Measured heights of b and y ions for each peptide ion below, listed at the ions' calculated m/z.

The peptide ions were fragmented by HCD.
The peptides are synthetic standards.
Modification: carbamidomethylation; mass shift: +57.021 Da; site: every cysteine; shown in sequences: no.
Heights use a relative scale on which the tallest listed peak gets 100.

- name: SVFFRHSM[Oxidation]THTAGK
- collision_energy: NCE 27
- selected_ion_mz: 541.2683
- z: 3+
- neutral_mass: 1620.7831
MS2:
"147.113","7" [y1]
"187.108","17" [b2]
"204.134","7" [y2]
"376.219","4" [y4]
"424.700","6" [y8²⁺]
"644.814","19" [y11²⁺]
"709.835","14" [b12²⁺]
"718.349","100" [y12²⁺]
"738.346","8" [b13²⁺]

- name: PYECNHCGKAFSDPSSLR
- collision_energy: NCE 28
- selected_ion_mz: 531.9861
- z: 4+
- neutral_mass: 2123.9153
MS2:
"175.119","9" [y1]
"261.123","9" [b2]
"280.164","56" [y5²⁺]
"288.203","3" [y2]
"337.677","5" [y6²⁺]
"375.235","10" [y3]
"390.166","6" [b3]
"401.153","8" [b6²⁺]
"455.522","9" [b11³⁺]
"462.267","30" [y4]
"481.168","4" [b7²⁺]
"484.533","6" [b12³⁺]
"487.902","8" [y13³⁺]
"522.875","66" [b13³⁺]
"555.226","5" [b14³⁺]
"559.320","100" [y5]
"573.726","7" [b9²⁺]
"579.259","6" [y15³⁺]
"582.804","4" [y11²⁺]
"609.245","7" [b10²⁺]
"622.274","18" [y16³⁺]
"662.819","11" [y12²⁺]
"674.347","14" [y6]
"676.628","55" [y17³⁺]
"682.779","3" [b11²⁺]
"726.295","12" [b12²⁺]
"731.349","3" [y13²⁺]
"761.379","18" [y7]
"783.809","29" [b13²⁺]
"868.386","3" [y15²⁺]
"908.447","5" [y8]
"979.484","3" [y9]

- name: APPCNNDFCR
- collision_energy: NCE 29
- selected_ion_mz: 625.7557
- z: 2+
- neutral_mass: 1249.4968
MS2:
"169.097","18" [b2]
"175.119","3" [y1]
"266.150","1" [b3]
"335.150","1" [y2]
"426.181","1" [b4]
"482.218","9" [y3]
"493.184","1" [y7²⁺]
"540.224","1" [b5]
"541.711","34" [y8²⁺]
"590.237","100" [y9²⁺]
"597.245","2" [y4]
"711.288","3" [y5]
"825.331","8" [y6]
"985.361","11" [y7]
"1082.414","79" [y8]
"1179.467","1" [y9]

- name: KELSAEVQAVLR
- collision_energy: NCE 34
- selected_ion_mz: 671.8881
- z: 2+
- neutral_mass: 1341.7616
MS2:
"175.119","32" [y1]
"258.145","24" [b2]
"288.203","11" [y2]
"371.229","28" [b3]
"387.271","6" [y3]
"443.237","1" [b8²⁺]
"458.261","3" [b4]
"458.309","12" [y4]
"478.756","1" [b9²⁺]
"529.298","7" [b5]
"586.367","28" [y5]
"607.841","1" [y11²⁺]
"658.341","7" [b6]
"685.436","41" [y6]
"757.409","4" [b7]
"814.478","41" [y7]
"885.515","47" [y8]
"956.505","3" [b9]
"972.547","100" [y9]
"1055.573","2" [b10]
"1085.631","94" [y10]
"1168.657","1" [b11]
"1214.674","51" [y11]

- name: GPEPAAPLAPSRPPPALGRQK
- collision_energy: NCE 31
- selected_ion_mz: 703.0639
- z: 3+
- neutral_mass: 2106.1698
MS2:
"147.113","1" [y1]
"155.081","23" [b2]
"284.124","14" [b3]
"381.177","2" [b4]
"433.764","1" [y8²⁺]
"452.214","2" [b5]
"482.290","1" [y9²⁺]
"523.251","8" [b6]
"601.378","1" [y5]
"603.857","1" [y11²⁺]
"652.383","16" [y12²⁺]
"687.902","11" [y13²⁺]
"744.444","7" [y14²⁺]
"769.468","1" [y7]
"792.970","100" [y15²⁺]
"804.425","1" [b9]
"828.489","24" [y16²⁺]
"864.007","17" [y17²⁺]
"866.521","1" [y8]
"912.534","80" [y18²⁺]
"963.573","7" [y9]
"977.055","9" [y19²⁺]

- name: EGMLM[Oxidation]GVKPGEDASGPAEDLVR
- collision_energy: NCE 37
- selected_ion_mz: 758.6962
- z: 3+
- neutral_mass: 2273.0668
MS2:
"175.119","53" [y1]
"187.071","82" [b2]
"274.187","14" [y2]
"318.112","54" [b3]
"387.271","92" [y3]
"400.219","63" [y7²⁺]
"428.730","6" [y8²⁺]
"431.196","6" [b4]
"502.298","55" [y4]
"578.231","5" [b5]
"631.341","58" [y5]
"702.378","86" [y6]
"706.836","26" [y14²⁺]
"734.321","4" [b7]
"770.884","24" [y15²⁺]
"799.431","100" [y7]
"848.929","5" [y17²⁺]
"856.452","96" [y8]
"922.446","7" [y18²⁺]
"943.484","78" [y9]
"1014.521","46" [y10]
"1129.548","19" [y11]
"1258.591","6" [y12]
"1260.560","5" [b12]
"1315.612","18" [y13]
"1412.665","86" [y14]
"1540.760","7" [y15]

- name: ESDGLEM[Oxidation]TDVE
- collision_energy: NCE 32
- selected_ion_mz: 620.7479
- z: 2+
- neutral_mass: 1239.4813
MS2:
"148.060","100" [y1]
"217.082","16" [b2]
"247.129","34" [y2]
"389.130","6" [b4]
"502.214","11" [b5]
"631.257","11" [b6]
"778.292","13" [b7]
"994.367","13" [b9]

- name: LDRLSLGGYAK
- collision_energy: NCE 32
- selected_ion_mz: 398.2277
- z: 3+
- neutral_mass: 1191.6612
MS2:
"147.113","49" [y1]
"191.110","3" [y3²⁺]
"193.113","2" [b3²⁺]
"218.150","66" [y2]
"219.621","3" [y4²⁺]
"229.118","2" [b2]
"248.132","2" [y5²⁺]
"249.655","1" [b4²⁺]
"293.171","4" [b5²⁺]
"304.674","1" [y6²⁺]
"349.713","1" [b6²⁺]
"378.224","1" [b7²⁺]
"381.213","19" [y3]
"385.219","32" [b3]
"438.235","22" [y4]
"482.782","16" [y9²⁺]
"495.256","100" [y5]
"498.303","10" [b4]
"540.296","45" [y10²⁺]
"585.336","80" [b5]
"608.340","12" [y6]
"695.372","4" [y7]
"698.420","3" [b6]
"755.441","1" [b7]
"808.456","2" [y8]
"812.462","4" [b8]
"975.526","1" [b9]

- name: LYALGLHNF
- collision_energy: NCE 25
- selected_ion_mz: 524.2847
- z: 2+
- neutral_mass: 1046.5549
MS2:
"166.086","4" [y1]
"277.155","48" [b2]
"280.129","2" [y2]
"348.192","33" [b3]
"350.692","1" [y6²⁺]
"386.211","1" [y7²⁺]
"417.188","12" [y3]
"441.745","1" [b8²⁺]
"461.276","3" [b4]
"467.743","5" [y8²⁺]
"518.297","1" [b5]
"530.272","4" [y4]
"587.294","36" [y5]
"631.381","1" [b6]
"700.378","29" [y6]
"768.440","2" [b7]
"771.415","100" [y7]
"882.483","1" [b8]
"934.478","18" [y8]

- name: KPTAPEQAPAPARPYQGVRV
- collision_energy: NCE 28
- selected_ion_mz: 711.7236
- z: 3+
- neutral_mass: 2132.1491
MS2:
"226.155","23" [b2]
"327.203","2" [b3]
"398.240","18" [b4]
"496.264","1" [b10²⁺]
"624.335","2" [b6]
"655.870","14" [y12²⁺]
"658.359","2" [b13²⁺]
"691.389","9" [y13²⁺]
"755.418","9" [y14²⁺]
"818.452","4" [y7]
"819.939","5" [y15²⁺]
"823.431","2" [b8]
"868.466","100" [y16²⁺]
"903.984","27" [y17²⁺]
"954.508","44" [y18²⁺]
"1003.034","59" [y19²⁺]

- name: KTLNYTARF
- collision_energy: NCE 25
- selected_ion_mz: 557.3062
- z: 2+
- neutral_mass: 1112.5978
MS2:
"166.086","3" [y1]
"230.150","13" [b2]
"322.187","2" [y2]
"343.234","6" [b3]
"393.224","2" [y3]
"457.277","2" [b4]
"474.767","19" [b8²⁺]
"494.272","20" [y4]
"620.340","4" [b5]
"657.336","23" [y5]
"771.378","41" [y6]
"884.462","71" [y7]
"985.510","100" [y8]

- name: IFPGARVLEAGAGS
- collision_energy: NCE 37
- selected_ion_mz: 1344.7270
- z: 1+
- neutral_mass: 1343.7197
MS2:
"261.160","43" [b2]
"642.372","90" [b6]
"854.525","19" [b8]
"983.567","100" [b9]
"1084.575","86" [y12]
"1239.684","27" [b13]